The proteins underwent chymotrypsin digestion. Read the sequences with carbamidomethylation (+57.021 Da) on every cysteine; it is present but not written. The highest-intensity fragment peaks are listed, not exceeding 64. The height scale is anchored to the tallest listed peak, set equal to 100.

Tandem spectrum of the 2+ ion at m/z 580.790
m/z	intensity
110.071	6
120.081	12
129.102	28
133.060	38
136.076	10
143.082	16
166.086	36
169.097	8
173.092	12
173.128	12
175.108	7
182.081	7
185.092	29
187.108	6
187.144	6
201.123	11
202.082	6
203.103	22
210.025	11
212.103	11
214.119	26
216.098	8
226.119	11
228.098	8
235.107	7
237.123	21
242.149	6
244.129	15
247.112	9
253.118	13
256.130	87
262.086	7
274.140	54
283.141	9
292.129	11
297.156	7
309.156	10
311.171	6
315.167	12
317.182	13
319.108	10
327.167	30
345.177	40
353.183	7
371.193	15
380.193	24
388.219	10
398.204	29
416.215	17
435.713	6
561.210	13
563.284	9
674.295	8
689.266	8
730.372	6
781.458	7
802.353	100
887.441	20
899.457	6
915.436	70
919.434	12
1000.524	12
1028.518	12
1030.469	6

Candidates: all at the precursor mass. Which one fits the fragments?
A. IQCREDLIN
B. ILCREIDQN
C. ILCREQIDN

Chosen: A (IQCREDLIN). Totals of matched b and y ions: 6 for A, 2 for B and 2 for C.

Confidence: 95%
Assignments: y1 133.06, y7 919.43, b2 242.15, b6 802.35, b7 915.44, b8 1028.52, y6-H2O^2+ 371.19, y8-NH3 1030.47, a7 887.44, a8 1000.52, internal-CRED 561.21